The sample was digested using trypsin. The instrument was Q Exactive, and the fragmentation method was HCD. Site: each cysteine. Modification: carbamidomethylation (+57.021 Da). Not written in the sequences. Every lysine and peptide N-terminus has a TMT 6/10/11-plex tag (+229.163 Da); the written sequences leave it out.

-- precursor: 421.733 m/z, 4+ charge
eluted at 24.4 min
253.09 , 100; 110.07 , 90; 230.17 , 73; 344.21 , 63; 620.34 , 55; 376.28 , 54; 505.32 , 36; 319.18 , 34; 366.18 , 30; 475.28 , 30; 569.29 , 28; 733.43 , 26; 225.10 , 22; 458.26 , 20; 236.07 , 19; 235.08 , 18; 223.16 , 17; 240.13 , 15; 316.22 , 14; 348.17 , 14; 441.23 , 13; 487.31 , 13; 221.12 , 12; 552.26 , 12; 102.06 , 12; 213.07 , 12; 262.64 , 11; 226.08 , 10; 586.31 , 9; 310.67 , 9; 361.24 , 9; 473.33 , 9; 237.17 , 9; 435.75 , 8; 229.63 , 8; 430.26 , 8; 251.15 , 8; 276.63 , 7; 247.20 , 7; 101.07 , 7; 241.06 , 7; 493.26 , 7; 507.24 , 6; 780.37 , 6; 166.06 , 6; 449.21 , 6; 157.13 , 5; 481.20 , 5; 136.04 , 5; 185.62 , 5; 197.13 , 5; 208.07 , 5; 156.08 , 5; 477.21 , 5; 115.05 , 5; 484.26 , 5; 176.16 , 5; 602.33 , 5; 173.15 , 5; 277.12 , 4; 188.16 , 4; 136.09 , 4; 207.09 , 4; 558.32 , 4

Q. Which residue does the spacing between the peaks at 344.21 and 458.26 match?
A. The separation is 114.05, consistent with asparagine (N) at residue mass 114.04.

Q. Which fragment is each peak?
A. y1 +K at 376.28; y2 +E at 505.32; y3 +D at 620.34; y4 +I at 733.43; y5++ +H at 435.75; y6++ +D at 493.26; b1 +N at 344.21; b2 +N at 458.26; b3 +Q at 586.31; y2-H2O at 487.31; y3-H2O at 602.33; y6-H2O++ at 484.26; b2-NH3 at 441.23; b3-NH3 at 569.29; a1 at 316.22; a2 at 430.26; a3 at 558.32; HI-CO internal at 223.16; DH-CO internal at 225.10; HI internal at 251.15; DH internal at 253.09; IDH internal at 366.18; DHID internal at 481.20; imm Q at 101.07; imm E at 102.06; imm H at 110.07; cleaved tag at 230.17

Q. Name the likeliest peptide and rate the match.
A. NNQIDHIDEK (prob. 99%)

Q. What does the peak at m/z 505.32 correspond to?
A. m/z 505.32, ion y2, the last 2 residues (EK), charge 1+.

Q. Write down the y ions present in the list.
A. y1, y2, y3, y4, y5 and y6.

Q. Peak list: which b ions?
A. b1, b2 and b3.